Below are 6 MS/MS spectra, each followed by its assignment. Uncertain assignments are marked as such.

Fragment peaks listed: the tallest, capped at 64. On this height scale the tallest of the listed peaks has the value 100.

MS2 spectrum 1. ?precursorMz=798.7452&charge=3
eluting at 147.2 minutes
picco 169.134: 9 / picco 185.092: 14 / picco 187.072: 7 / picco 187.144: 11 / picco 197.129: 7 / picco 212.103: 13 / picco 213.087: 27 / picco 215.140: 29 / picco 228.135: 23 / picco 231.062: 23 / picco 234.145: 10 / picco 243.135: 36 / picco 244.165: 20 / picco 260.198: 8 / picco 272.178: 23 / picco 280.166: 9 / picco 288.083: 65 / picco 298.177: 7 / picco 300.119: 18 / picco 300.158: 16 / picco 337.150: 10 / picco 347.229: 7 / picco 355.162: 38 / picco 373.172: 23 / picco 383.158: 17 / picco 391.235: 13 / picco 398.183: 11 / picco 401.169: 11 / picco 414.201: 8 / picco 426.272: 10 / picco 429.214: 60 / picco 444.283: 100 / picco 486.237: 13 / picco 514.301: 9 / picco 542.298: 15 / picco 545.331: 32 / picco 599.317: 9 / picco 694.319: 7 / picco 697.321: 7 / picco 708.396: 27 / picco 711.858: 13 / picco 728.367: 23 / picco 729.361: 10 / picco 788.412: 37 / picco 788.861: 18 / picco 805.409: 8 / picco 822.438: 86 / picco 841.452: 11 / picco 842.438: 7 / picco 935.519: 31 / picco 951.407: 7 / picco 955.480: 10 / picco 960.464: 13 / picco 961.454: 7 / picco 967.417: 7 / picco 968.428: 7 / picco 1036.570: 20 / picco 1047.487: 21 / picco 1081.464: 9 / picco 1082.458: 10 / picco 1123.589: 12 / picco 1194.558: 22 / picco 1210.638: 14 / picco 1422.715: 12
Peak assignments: {"y2": 260.198, "y3": 347.229, "y4": 444.283, "y5": 545.331, "y6": 708.396, "y7": 822.438, "y8": 935.519, "y9": 1036.570, "y10": 1123.589, "y11": 1210.638, "y4-18": 426.272, "y7-17": 805.409, "int. PSL-18": 280.166, "int. PSL": 298.177, "int. IGE": 300.158, "int. GEIN": 414.201, "int. EWI": 429.214, "int. EWIG": 486.237}
Likeliest peptide: GQEWIGEINPGSSTINYTPSLK with an M+3 precursor - moderate / GQ[Deamidated]EWIGEINPGSSTINYTPSLK with an M+2 precursor - very low
Observed mass: 2393.214 Da (M+3 peak)

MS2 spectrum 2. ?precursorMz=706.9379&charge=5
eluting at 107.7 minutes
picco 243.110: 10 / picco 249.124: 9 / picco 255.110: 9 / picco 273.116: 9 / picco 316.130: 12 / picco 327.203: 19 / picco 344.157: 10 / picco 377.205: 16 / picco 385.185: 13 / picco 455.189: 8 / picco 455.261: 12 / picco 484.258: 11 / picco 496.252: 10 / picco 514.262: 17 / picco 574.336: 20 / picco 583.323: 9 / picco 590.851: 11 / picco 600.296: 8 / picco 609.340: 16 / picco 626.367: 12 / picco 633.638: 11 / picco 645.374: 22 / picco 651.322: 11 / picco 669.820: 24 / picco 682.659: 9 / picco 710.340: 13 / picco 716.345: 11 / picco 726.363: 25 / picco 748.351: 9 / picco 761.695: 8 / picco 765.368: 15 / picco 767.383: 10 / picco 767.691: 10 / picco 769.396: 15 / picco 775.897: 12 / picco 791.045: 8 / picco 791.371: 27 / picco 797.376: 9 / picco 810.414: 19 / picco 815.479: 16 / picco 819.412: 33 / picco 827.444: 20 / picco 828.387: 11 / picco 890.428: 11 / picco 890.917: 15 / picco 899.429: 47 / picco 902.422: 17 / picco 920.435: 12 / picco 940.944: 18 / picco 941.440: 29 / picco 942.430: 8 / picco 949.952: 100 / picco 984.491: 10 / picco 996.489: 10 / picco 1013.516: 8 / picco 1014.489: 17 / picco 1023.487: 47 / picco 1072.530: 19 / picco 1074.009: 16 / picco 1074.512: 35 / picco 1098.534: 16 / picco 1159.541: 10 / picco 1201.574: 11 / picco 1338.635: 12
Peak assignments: no assignments
Likeliest peptide: unassigned
Observed mass: 3529.653 Da

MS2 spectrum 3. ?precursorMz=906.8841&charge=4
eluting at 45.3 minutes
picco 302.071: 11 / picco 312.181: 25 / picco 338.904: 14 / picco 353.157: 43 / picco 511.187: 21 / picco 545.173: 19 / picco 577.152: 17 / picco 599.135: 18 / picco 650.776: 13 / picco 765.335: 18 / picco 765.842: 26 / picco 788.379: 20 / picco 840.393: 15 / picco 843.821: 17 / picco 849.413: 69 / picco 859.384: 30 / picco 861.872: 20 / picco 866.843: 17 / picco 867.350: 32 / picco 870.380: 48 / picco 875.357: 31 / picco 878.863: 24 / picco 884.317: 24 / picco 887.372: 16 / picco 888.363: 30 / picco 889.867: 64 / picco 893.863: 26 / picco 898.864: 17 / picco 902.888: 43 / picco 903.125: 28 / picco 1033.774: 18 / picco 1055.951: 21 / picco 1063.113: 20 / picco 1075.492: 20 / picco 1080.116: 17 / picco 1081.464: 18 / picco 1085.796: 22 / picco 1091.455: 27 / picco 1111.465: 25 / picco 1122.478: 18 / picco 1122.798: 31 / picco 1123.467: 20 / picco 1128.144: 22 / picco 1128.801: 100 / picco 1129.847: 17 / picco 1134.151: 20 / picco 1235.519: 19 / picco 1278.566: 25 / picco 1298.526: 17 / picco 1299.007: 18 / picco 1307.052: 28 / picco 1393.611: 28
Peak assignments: {"y2": 312.181, "y7": 788.379, "y10": 1075.492, "y14": 1393.611, "y15^2": 765.842, "y27^2": 1307.052, "y33^3": 1091.455, "y34^3": 1134.151, "b3": 353.157, "b8": 875.357, "b13^2": 650.776, "y27-17^2": 1298.526}
Likeliest peptide: SHQSSYGQHGSGSSQSSGYGQHGSSSGQ[Deamidated]TSGFGQHR - moderate / SHQSSYGQHGSGSSQSSGYGQHGSSSGQTSGFGQ[Deamidated]HR - very low
Observed mass: 3623.507 Da

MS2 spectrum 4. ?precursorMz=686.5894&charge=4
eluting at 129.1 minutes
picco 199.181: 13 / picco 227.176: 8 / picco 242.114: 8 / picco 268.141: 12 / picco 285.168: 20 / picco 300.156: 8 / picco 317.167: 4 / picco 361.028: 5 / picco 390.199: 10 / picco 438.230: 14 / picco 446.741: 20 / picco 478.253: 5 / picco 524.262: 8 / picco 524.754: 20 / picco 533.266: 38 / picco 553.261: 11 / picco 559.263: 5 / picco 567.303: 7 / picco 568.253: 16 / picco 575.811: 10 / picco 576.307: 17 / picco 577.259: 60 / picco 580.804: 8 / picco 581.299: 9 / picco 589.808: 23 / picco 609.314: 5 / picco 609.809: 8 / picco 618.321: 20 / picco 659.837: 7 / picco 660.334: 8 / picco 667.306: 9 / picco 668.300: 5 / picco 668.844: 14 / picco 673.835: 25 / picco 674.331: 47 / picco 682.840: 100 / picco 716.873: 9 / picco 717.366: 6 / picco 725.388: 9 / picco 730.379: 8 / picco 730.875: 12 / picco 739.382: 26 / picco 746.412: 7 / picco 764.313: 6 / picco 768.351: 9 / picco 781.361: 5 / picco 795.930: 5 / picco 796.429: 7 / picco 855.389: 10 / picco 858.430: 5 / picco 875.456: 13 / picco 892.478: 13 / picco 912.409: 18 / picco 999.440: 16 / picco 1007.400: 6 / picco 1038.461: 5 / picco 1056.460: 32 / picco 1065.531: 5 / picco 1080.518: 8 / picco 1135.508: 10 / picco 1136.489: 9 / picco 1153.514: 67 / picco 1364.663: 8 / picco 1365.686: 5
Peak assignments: {"y3": 390.199, "y4": 553.261, "y5": 667.306, "y6": 768.351, "y7": 855.389, "y8": 912.409, "y9": 999.440, "y10": 1056.460, "y11": 1153.514, "y11^2": 577.259, "b2": 285.168, "b5": 576.307, "b6^2": 317.167, "b7": 746.412, "b8": 875.456, "b8^2": 438.230, "b9": 1065.531, "b9^2": 533.266, "b10^2": 589.808, "b11^2": 618.321, "b12": 1364.663, "b12^2": 682.840, "b13^2": 739.382, "b14^2": 795.930, "y10-18": 1038.461, "y11-18": 1135.508, "y11-17": 1136.489, "y11-18^2": 568.253, "b2-17": 268.141, "b8-17": 858.430, "b9-18^2": 524.262, "b9-17^2": 524.754, "b10-18^2": 580.804, "b10-17^2": 581.299, "b11-18^2": 609.314, "b11-17^2": 609.809, "b12-18^2": 673.835, "b12-17^2": 674.331, "b13-18^2": 730.379, "b13-17^2": 730.875, "int. IL-28": 199.181, "int. IL": 227.176, "int. PGS": 242.114, "int. GLE": 300.156, "b14^2+i": 796.429}
Likeliest peptide: QRPGHGLEW[Trp->Kynurenin]IGEILPGSGSTNYNEK - high
Mods: oxidation to kynurenine on W9; Molecular formula: C119H183N35O40; Backbone bonds with an ion: 19 of 24; Observed mass: 2742.328 Da

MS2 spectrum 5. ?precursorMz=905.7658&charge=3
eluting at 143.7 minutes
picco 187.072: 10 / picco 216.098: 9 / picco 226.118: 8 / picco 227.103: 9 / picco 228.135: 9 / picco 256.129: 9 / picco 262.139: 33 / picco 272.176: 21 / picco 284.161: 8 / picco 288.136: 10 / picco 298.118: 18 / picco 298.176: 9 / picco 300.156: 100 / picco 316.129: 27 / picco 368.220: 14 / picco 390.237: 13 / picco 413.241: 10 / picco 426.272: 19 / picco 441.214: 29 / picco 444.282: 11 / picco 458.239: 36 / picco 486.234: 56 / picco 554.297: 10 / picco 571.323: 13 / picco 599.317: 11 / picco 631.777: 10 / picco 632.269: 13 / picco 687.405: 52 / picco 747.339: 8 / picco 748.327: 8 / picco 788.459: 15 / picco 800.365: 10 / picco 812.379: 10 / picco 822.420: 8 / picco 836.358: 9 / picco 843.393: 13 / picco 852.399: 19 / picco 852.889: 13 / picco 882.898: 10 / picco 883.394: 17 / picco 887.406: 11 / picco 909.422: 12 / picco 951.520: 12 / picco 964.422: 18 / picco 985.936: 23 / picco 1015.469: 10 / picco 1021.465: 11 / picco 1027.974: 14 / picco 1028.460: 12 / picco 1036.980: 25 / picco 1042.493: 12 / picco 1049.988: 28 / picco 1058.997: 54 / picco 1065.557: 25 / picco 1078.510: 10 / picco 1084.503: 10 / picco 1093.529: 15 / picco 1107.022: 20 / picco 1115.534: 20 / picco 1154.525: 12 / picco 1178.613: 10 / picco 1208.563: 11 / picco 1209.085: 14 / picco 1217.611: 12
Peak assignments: {"y2": 262.139, "y3": 390.237, "y6": 687.405, "y7": 788.459, "y8": 951.520, "y9": 1065.557, "y15^2": 852.399, "y16^2": 909.422, "y19^2": 1058.997, "y20^2": 1115.534, "y21^2": 1208.563, "b3": 300.156, "b4": 486.234, "b5": 599.317, "y15-18^2": 843.393, "y18-18^2": 1021.465, "y19-18^2": 1049.988, "y20-17^2": 1107.022, "a4": 458.239, "a5": 571.323, "int. GE": 187.072, "int. IN": 228.135, "int. EW-28": 288.136, "int. EW-18": 298.118, "int. PSL": 298.176, "int. EW": 316.129, "int. IGEI": 413.241, "int. PSLK": 426.272}
Likeliest peptide: GLEWIGEINPDSSTINYTPSLKDK and a calcium ion in place of two protons (+37.947 Da), position not fixed by the fragments - low
Observed mass: 2714.276 Da

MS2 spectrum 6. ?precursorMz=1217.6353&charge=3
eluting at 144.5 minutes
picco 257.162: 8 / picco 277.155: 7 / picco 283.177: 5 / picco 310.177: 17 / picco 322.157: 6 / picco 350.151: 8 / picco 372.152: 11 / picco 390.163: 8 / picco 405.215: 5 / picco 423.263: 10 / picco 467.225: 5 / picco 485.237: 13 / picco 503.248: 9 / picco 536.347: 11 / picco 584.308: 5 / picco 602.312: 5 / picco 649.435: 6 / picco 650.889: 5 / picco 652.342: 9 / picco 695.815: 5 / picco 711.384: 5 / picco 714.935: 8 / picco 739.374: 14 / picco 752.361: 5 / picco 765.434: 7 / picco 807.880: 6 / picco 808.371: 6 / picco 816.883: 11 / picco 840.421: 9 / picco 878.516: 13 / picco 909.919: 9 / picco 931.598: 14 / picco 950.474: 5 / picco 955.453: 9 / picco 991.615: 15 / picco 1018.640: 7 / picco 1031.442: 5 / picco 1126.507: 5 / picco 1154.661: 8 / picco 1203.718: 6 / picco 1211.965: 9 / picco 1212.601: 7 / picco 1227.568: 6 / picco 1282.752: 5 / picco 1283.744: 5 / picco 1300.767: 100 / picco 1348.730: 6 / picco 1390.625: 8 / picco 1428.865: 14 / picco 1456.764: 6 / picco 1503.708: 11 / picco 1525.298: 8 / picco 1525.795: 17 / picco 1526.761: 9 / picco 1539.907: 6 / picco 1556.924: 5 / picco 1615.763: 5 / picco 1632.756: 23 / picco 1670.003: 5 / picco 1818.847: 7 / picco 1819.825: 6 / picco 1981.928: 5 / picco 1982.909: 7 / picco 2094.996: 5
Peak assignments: {"y2": 310.177, "y3": 423.263, "y4": 536.347, "y5": 649.435, "y24^2": 1456.764, "y25^2": 1525.298, "b4": 390.163, "b5": 503.248, "b6": 602.312, "b7": 739.374, "b8": 840.421, "y11-18": 1283.744, "y13-18": 1539.907, "b4-18": 372.152, "b5-18": 485.237, "b6-18": 584.308, "b15-17^2": 807.880, "a7": 711.384, "prec-17^3": 1211.965, "int. KPG": 283.177, "int. YLQ": 405.215, "int. PGQSP": 467.225, "y25^2+i": 1525.795}
Likeliest peptide: SSQSIVHTNGNTYLEWYLQKPGQSPK[Carboxymethyl]LLIYK - very low / SSQSIVHTNGNTYLEWYLQK[Carboxymethyl]PGQSPKLLIYK - very low
Observed mass: 3649.884 Da

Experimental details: Proteolysis: trypsin. Precursors were fragmented using HCD; instrument: Q Exactive HF.